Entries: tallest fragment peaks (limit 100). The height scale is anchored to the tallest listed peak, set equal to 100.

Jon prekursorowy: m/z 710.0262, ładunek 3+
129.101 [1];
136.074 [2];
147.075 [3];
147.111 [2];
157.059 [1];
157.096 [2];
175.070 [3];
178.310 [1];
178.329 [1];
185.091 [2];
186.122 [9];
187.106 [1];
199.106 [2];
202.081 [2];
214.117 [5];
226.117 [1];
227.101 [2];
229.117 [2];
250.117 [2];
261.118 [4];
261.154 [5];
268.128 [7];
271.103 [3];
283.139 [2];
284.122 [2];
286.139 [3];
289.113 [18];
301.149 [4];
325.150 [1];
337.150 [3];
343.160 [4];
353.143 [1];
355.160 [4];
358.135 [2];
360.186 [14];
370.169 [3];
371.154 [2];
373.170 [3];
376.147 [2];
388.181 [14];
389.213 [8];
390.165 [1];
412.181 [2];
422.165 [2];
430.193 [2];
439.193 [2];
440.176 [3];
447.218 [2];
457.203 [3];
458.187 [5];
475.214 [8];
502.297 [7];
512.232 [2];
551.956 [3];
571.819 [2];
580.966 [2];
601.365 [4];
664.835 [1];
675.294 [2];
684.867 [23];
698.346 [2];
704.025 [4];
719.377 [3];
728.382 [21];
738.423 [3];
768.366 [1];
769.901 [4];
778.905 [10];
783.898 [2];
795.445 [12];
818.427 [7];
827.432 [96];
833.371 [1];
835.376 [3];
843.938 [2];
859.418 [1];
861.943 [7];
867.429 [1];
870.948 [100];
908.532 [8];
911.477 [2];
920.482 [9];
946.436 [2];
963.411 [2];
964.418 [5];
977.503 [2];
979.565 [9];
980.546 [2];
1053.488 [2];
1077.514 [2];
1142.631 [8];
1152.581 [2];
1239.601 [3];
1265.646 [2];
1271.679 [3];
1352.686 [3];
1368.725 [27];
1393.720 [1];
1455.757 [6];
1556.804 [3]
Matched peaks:
147.111,y1 +K
261.154,y2 +N
389.213,y4 +GA
502.297,y5 +L
601.365,y6 +V
738.423,y7 +H
795.445,y8 +G
908.532,y9 +L
979.565,y10 +A
1142.631,y11 +Y
571.819,y11 2+
1271.679,y12 +E
1368.725,y13 +P
684.867,y13 2+
1455.757,y14 +S
728.382,y14 2+
1556.804,y15 +T
778.905,y15 2+
827.432,y16 2+ +P
870.948,y17 2+ +S
920.482,y18 2+ +V
977.503,y19 2+ +N
175.070,b2 +SS
289.113,b3 +N
388.181,b4 +V
475.214,b5 +S
129.101,y1-H2O
719.377,y14-H2O 2+
769.901,y15-H2O 2+
818.427,y16-H2O 2+
861.943,y17-H2O 2+
911.477,y18-H2O 2+
157.059,b2-H2O
271.103,b3-H2O
370.169,b4-H2O
371.154,b4-NH3
457.203,b5-H2O
458.187,b5-NH3
147.075,a2
261.118,a3
360.186,a4
447.218,a5
704.025,parent-H2O 3+
157.096,int. SP-CO
185.091,int. SP
186.122,int. NV-CO
187.106,int. VS
199.106,int. PT
202.081,int. SN
214.117,int. NV
227.101,int. PE
268.128,int. SPT-H2O
283.139,int. SNV-H2O
286.139,int. SPT
301.149,int. SNV
373.170,int. SPTS
390.165,int. PEY
512.232,int. PTSPE
675.294,int. PTSPEY
136.074,Y immonium
Assignment: SSNVSPTSPEYALGHVLGANK - 0.99
Modifications: none
Matched intensity: 86%
Bonds covered: 18 of 20
Stretches of unproven order: G18-A19

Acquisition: The study covers Yarrowia lipolytica and Rhodotorula toruloides. Recorded for this sample: strain: IFO0880; material: cells; method: label-free data-dependent acquisition, Orbitrap Fusion Lumos. Enzymatic digestion was performed using trypsin. How were the ions fragmented? By HCD.